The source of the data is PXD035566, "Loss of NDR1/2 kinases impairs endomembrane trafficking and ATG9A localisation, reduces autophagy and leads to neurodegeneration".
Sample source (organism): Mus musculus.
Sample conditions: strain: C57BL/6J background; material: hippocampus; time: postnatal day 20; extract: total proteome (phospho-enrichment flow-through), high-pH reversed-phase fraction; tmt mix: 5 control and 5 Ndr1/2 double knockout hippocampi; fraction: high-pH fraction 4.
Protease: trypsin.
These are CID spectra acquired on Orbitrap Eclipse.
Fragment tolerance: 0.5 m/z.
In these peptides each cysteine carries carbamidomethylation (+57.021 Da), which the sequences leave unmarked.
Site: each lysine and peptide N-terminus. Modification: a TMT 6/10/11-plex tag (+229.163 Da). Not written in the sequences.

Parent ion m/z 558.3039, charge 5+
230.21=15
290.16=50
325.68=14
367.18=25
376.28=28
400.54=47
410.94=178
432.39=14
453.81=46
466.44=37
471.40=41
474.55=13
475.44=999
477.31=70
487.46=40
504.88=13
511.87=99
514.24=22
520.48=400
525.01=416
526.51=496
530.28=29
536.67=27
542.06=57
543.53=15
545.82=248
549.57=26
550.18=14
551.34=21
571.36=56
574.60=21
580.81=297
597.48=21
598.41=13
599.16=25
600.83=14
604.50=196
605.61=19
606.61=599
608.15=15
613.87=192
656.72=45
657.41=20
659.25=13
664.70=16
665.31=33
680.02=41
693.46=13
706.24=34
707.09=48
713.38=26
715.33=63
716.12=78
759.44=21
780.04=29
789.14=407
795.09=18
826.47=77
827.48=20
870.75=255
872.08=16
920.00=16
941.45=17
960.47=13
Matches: {"AVIHYRDDETM[Oxidation]YVESKK": "high, 99%"}
Theoretical neutral mass: 2786.4882 Da | Error: -1.8 ppm | Matched intensity: 62% | Bonds covered: 5 of 16 | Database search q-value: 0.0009 | Observed mass: 2786.483 Da | Residues whose order the peaks leave open: A1-M11, S15-K16
Peaks accounted for: 376.28 y1, 410.94 y3^2, 475.44 y4^2, 525.01 y5^2, 526.51 b11^3, 580.81 b12^3, 606.61 y6^2, 613.87 b13^3, 789.14 b11^2, 870.75 b12^2